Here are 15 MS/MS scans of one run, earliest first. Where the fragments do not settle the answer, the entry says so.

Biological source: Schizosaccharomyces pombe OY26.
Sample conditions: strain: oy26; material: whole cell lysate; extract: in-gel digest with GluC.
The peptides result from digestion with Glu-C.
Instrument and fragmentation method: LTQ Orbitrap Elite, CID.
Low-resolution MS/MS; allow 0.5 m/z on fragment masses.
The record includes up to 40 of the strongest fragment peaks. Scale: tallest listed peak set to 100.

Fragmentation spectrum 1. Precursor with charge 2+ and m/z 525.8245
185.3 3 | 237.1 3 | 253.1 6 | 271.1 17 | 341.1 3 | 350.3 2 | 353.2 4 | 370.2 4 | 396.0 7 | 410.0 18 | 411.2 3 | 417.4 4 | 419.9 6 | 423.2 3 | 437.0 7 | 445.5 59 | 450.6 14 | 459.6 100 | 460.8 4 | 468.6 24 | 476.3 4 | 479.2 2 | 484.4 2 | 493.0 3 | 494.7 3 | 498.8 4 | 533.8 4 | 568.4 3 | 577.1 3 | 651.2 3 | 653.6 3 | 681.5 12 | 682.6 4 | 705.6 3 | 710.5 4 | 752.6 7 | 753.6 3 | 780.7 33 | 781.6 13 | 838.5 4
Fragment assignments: 271.1 [y2], 370.2 [y3], 710.5 [y6], 838.5 [y7], 419.9 [y7(2+)], 568.4 [b5], 681.5 [b6], 780.7 [b7], 459.6 [b8(2+)], 253.1 [y2-18], 450.6 [b8-18(2+)], 185.3 [a2], 653.6 [a6], 752.6 [a7], 682.6 [b6 iso1], 781.6 [b7 iso1]
Best hit: VLKRALVHD
Confidence: high
Close rivals: none found

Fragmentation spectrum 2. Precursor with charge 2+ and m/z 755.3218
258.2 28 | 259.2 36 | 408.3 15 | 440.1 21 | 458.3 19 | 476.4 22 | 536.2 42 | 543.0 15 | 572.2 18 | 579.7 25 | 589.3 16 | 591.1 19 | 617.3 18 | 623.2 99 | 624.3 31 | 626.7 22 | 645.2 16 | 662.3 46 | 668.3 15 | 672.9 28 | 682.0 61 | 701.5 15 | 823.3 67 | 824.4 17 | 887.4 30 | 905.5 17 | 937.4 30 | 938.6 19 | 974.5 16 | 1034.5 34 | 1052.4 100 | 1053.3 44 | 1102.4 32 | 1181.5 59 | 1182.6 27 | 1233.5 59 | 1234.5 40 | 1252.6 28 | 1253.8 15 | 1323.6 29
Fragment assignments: 408.3 [y3], 536.2 [y4], 623.2 [y5], 823.3 [y7], 1052.4 [y9], 1181.5 [y10], 591.1 [y10(2+)], 1252.6 [y11], 626.7 [y11(2+)], 1323.6 [y12], 662.3 [y12(2+)], 258.2 [b3], 458.3 [b5], 572.2 [b6], 887.4 [b9], 974.5 [b10], 1102.4 [b11], 1233.5 [b12], 617.3 [b12(2+)], 682.0 [b13(2+)], 440.1 [b5-18], 624.3 [y5 iso1], 824.4 [y7 iso1], 1053.3 [y9 iso1], 1182.6 [y10 iso1], 1234.5 [b12 iso1], 1253.8 [y11 iso1]
Best hit: SVAAENN[Deamidated]AESKMEE
Confidence: medium
Close rivals: SVAAEN[Deamidated]NAESKMEE [very low]
Positional isomers that this scan does not fully resolve.

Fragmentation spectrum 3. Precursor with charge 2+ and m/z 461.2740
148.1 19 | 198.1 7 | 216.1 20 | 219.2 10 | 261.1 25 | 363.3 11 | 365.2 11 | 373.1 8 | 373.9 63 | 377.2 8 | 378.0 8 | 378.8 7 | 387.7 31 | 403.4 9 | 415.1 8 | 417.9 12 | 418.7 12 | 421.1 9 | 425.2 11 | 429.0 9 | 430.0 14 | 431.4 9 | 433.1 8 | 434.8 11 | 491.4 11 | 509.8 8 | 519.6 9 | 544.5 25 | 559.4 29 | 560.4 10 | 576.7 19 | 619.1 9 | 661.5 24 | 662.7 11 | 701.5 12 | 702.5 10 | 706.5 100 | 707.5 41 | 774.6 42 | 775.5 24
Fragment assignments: 148.1 [y1], 261.1 [y2], 431.4 [y4], 559.4 [y5], 706.5 [y6], 417.9 [y7(2+)], 216.1 [b2], 363.3 [b3], 491.4 [b4], 661.5 [b6], 774.6 [b7], 387.7 [b7(2+)], 198.1 [b2-18], 560.4 [y5 iso1], 707.5 [y6 iso1], 775.5 [b7 iso1]
Best hit: SKFKGILE
Confidence: high
Close rivals: none found

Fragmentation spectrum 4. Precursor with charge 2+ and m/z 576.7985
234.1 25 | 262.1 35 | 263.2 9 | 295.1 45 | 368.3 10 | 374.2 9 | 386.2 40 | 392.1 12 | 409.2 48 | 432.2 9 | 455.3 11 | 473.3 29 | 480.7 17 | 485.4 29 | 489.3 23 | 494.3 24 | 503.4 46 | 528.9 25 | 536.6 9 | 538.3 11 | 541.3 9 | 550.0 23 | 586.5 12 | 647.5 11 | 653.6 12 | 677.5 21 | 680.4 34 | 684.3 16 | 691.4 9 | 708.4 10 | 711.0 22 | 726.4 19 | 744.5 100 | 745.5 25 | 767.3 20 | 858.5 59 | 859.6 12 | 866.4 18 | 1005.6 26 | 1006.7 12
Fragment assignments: 295.1 [y2], 409.2 [y3], 680.4 [y6], 767.3 [y7], 866.4 [y8], 386.2 [b4], 473.3 [b5], 744.5 [b8], 858.5 [b9], 1005.6 [b10], 503.4 [b10(2+)], 392.1 [y3-17], 368.3 [b4-18], 455.3 [b5-18], 726.4 [b8-18], 745.5 [b8 iso1], 859.6 [b9 iso1], 1006.7 [b10 iso1]
Best hit: GTKVSTGINFE
Confidence: high
Close rivals: none found

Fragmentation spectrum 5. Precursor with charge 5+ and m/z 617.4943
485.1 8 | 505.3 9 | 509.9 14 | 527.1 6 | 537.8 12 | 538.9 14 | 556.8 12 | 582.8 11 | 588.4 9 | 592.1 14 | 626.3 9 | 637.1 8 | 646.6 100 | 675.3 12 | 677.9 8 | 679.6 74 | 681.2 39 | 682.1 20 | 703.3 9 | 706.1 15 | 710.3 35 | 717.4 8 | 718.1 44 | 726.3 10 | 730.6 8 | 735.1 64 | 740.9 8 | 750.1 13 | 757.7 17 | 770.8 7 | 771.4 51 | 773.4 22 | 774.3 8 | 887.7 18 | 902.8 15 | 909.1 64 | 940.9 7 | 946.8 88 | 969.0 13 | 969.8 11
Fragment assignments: 773.4 [y7], 757.7 [b14(2+)], 537.8 [b15(3+)], 887.7 [b16(2+)], 969.0 [b17(2+)], 646.6 [b17(3+)], 679.6 [b18(3+)], 718.1 [b19(3+)], 771.4 [b20(3+)], 909.1 [b24(3+)], 946.8 [b25(3+)], 774.3 [y7 iso1]
Best hit: AKKHSTKQEGPSYAPYYVDC[Carbamidomethyl]PSDNIVE
Confidence: fairly high
Close rivals: none found

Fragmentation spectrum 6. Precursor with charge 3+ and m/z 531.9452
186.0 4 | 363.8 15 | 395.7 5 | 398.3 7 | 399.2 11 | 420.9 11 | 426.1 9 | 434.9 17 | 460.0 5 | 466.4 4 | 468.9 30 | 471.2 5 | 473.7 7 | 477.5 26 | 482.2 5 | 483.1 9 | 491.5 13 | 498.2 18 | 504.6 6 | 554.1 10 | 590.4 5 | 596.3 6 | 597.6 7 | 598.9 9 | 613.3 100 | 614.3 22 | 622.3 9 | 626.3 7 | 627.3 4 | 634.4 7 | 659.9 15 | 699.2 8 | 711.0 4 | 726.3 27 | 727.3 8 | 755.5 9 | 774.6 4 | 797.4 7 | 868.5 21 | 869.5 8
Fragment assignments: 498.2 [y4], 613.3 [y5], 726.3 [y6], 363.8 [y6(2+)], 186.0 [b2], 398.3 [b4], 626.3 [b6], 868.5 [b9], 434.9 [b9(2+)], 491.5 [b10(2+)], 596.3 [y5-17], 483.1 [b14(3+) or b10-17(2+)], 614.3 [y5 iso1], 727.3 [y6 iso1], 869.5 [b9 iso1]
Best hit: GKLVIDGNAIDVHNE
Confidence: high
Close rivals: none found

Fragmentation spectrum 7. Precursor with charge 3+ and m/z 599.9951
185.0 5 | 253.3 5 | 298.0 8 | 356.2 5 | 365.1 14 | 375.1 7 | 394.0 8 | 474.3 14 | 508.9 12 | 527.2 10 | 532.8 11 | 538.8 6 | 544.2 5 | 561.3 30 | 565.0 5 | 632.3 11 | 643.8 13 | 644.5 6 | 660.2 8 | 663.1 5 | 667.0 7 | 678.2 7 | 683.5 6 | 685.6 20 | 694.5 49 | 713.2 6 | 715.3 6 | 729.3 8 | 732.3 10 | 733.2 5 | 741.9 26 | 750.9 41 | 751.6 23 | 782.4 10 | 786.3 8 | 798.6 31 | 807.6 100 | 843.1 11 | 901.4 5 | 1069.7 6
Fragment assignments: 375.1 [y3], 474.3 [y4], 561.3 [y5], 632.3 [y6], 729.3 [y7], 365.1 [y7(2+)], 786.3 [y8], 901.4 [y9], 508.9 [y10(2+)], 643.8 [y13(2+)], 694.5 [y14(2+)], 750.9 [y15(2+)], 807.6 [y16(2+)], 538.8 [y16(3+)], 843.1 [y17(2+)], 185.0 [b2], 782.4 [b8], 1069.7 [b11], 663.1 [b14(2+)], 741.9 [y15-18(2+)], 798.6 [y16-18(2+)], 683.5 [a7]
Best hit: LAILTKAAN[Deamidated]DGPASVRAE
Confidence: high
Close rivals: none found

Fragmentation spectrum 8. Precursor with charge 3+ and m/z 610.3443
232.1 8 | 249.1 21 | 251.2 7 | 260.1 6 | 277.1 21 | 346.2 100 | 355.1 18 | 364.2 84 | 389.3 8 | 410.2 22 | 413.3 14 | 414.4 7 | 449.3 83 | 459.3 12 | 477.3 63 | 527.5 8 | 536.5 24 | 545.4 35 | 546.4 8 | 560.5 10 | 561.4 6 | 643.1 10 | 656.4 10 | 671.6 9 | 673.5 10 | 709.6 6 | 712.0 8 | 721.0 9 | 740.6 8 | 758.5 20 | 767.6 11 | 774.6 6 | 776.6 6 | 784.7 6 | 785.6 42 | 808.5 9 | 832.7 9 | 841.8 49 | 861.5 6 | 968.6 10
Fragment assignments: 389.3 [y3], 545.4 [y5], 673.5 [y6], 774.6 [y7], 861.5 [y8], 536.5 [y10(2+)], 785.6 [y15(2+)], 260.1 [b2], 758.5 [b7], 968.6 [b9], 643.1 [b12(2+)], 671.6 [b13(2+)], 721.0 [b14(2+)], 841.8 [b16(2+)], 656.4 [y6-17], 740.6 [b7-18], 712.0 [b14-18(2+)], 832.7 [b16-18(2+)], 232.1 [a2], 527.5 [y10-18(2+) or y5-18], 546.4 [y5 iso1]
Best hit: C[Carbamidomethyl]VAVKTVPLSTQGVKIE
Confidence: high
Close rivals: none found

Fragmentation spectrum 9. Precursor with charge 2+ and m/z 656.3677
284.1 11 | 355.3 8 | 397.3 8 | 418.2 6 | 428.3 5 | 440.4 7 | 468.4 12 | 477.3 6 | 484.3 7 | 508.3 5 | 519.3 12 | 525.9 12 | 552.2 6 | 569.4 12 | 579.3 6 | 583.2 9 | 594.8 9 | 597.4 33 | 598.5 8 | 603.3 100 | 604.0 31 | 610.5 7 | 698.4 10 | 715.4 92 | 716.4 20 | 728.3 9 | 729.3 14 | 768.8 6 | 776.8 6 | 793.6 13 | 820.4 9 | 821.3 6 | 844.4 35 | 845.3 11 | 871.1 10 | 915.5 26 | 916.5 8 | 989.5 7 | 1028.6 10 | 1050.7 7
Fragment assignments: 418.2 [y3], 519.3 [y4], 715.4 [y6], 844.4 [y7], 915.5 [y8], 1028.6 [y9], 284.1 [b3], 397.3 [b4], 468.4 [b5], 597.4 [b6], 793.6 [b8], 1050.7 [b10], 525.9 [b10(2+)], 583.2 [b11(2+)], 698.4 [y6-17], 579.3 [b6-18], 440.4 [a5], 569.4 [a6], 598.5 [b6 iso1], 716.4 [y6 iso1], 845.3 [y7 iso1], 916.5 [y8 iso1]
Best hit: GLILAEPVTRNE
Confidence: high
Close rivals: none found

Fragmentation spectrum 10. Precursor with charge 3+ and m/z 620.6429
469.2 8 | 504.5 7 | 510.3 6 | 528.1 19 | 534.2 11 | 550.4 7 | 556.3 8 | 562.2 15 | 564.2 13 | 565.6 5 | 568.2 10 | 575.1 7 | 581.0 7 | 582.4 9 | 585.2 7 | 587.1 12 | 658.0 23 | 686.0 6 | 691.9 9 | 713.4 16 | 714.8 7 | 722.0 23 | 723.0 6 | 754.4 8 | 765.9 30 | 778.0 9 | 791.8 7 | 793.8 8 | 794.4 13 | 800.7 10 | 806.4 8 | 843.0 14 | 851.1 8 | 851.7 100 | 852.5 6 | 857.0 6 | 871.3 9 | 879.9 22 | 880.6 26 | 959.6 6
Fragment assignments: 469.2 [y4], 582.4 [y5], 754.4 [y7], 658.0 [y12(2+)], 722.0 [y13(2+)], 851.7 [y16(2+)], 568.2 [y16(3+)], 879.9 [y17(2+)], 587.1 [y17(3+)], 800.7 [b16(2+)], 534.2 [b16(3+)], 857.0 [b17(2+)], 564.2 [y10(2+) or y5-18]
Best hit: TGN[Deamidated]GSQTSPFKTAIHALE
Confidence: medium
Close rivals: TGNGSQ[Deamidated]TSPFKTAIHALE [very low]
Positional isomers that this scan does not fully resolve.

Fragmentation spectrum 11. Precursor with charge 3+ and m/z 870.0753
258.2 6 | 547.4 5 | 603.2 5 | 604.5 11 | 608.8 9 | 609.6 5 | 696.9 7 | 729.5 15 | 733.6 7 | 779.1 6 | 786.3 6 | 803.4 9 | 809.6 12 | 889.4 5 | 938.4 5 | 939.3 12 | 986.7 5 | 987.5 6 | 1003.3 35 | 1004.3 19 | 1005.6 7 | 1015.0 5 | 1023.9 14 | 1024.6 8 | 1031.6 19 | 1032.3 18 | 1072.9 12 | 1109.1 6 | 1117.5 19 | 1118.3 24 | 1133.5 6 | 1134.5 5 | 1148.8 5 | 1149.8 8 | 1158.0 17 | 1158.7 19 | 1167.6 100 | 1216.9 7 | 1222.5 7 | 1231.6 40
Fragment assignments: 547.4 [y5], 604.5 [y6], 889.4 [y8], 1133.5 [y10], 603.2 [y11(2+)], 696.9 [y13(2+)], 1023.9 [y20(2+)], 1216.9 [b12], 608.8 [b12(2+)], 1003.3 [b19(2+)], 1031.6 [b20(2+)], 258.2 [y2-18], 729.5 [b15-18(2+)], 803.4 [b16(2+) or y15(2+)], 1117.5 [b11 or b22(2+)], 1134.5 [y10 iso1]
Best hit: LFTSIGNAAQNVSTAEDREGN[Deamidated]GVQE
Confidence: fairly high
Close rivals: none found

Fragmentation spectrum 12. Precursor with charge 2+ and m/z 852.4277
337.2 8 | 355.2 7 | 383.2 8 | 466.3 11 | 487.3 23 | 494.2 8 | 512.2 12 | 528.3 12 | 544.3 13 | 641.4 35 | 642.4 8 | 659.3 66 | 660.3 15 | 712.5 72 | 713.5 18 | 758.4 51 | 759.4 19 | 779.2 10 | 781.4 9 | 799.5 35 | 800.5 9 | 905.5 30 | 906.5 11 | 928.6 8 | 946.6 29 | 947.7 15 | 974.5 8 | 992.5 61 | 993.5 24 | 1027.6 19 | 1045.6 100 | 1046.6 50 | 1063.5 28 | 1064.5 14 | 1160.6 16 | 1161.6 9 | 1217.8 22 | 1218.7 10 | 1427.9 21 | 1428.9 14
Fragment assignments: 487.3 [y4], 544.3 [y5], 659.3 [y6], 758.4 [y7], 905.5 [y8], 992.5 [y9], 1063.5 [y10], 528.3 [b6], 641.4 [b7], 712.5 [b8], 799.5 [b9], 946.6 [b10], 1045.6 [b11], 1160.6 [b12], 1217.8 [b13], 1427.9 [b15], 779.2 [b16(2+)], 974.5 [y9-18], 781.4 [b9-18], 928.6 [b10-18], 1027.6 [b11-18], 660.3 [y6 iso1], 713.5 [b8 iso1], 759.4 [y7 iso1], 800.5 [b9 iso1], 906.5 [y8 iso1], 947.7 [b10 iso1], 993.5 [y9 iso1], 1046.6 [b11 iso1], 1064.5 [y10 iso1], 1161.6 [b12 iso1], 1218.7 [b13 iso1], 1428.9 [b15 iso1]
Best hit: ADAAKALASFVN[Deamidated]GPIEE
Confidence: high
Close rivals: none found

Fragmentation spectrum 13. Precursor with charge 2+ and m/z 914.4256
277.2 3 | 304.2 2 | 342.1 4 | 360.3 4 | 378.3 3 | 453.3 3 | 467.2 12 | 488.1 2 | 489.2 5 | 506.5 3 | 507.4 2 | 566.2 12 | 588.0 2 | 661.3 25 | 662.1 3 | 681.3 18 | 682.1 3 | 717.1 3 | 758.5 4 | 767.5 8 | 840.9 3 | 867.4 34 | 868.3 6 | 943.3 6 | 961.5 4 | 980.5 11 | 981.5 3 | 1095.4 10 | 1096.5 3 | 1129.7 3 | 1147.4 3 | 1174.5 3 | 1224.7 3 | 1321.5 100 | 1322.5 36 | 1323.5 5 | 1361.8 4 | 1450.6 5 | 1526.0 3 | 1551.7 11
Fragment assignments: 304.2 [y2], 467.2 [y3], 566.2 [y4], 681.3 [y5], 867.4 [y6], 980.5 [y7], 1095.4 [y8], 1321.5 [y10], 661.3 [y10(2+)], 1450.6 [y11], 1551.7 [y12], 277.2 [b2], 378.3 [b3], 961.5 [b8], 1147.4 [b9], 840.9 [b13(2+)], 767.5 [y12-18(2+)], 360.3 [b3-18], 489.2 [b4-18], 682.1 [y5 iso1], 868.3 [y6 iso1], 981.5 [y7 iso1], 1096.5 [y8 iso1], 1322.5 [y10 iso1]
Best hit: LYTQ[Deamidated]PEDIWDVYRE
Confidence: high
Close rivals: none found

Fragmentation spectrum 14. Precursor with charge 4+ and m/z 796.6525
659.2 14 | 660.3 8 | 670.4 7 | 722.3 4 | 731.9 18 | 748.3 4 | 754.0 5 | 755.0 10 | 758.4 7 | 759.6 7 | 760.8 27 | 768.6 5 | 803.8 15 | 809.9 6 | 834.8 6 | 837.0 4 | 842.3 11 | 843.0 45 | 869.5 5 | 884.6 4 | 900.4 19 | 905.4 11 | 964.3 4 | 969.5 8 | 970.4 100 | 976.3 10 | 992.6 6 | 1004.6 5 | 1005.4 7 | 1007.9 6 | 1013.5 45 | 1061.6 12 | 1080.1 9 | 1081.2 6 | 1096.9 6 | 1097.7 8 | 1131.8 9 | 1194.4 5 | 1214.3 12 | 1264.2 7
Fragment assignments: 659.2 [y6], 758.4 [y7], 905.4 [y8], 992.6 [y9], 759.6 [y15(2+)], 869.5 [b16(2+)], 1004.6 [b19(2+)]
Best hit: LLKHLTVC[Carbamidomethyl]DAAEEADAAKALASFVN[Deamidated]GPIEE
Confidence: medium
Close rivals: none found

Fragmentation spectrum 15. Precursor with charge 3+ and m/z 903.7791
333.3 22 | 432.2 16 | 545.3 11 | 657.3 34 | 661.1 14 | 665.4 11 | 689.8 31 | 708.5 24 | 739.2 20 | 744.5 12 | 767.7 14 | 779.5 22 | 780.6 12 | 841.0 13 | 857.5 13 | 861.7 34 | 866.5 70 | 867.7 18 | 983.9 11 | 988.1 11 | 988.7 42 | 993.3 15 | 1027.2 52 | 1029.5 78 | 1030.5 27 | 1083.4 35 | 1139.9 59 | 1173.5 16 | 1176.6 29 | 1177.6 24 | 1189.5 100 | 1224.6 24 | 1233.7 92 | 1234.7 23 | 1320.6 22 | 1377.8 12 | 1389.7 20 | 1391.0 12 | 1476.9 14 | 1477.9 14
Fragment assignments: 333.3 [y3], 432.2 [y4], 545.3 [y5], 708.5 [y6], 779.5 [y7], 866.5 [y8], 1029.5 [y9], 1176.6 [y10], 1233.7 [y11], 1389.7 [y13], 861.7 [y16(2+)], 983.9 [y18(2+)], 1027.2 [y19(2+)], 657.3 [b8], 744.5 [b9], 988.7 [b11], 1173.5 [b13], 1320.6 [b14], 661.1 [b14(2+)], 1377.8 [b15], 689.8 [b15(2+)], 739.2 [b16(2+)], 767.7 [b17(2+)], 841.0 [b18(2+)], 1139.9 [b23(2+)], 1189.5 [b24(2+)], 1224.6 [b25(2+)], 857.5 [b10-18], 1083.4 [b22(2+) or y20(2+)], 780.6 [y7 iso1], 1030.5 [y9 iso1], 1177.6 [y10 iso1], 1234.7 [y11 iso1]
Best hit: AAASGADISMIGQFGVGFYSAYLVADK
Confidence: high
Close rivals: none found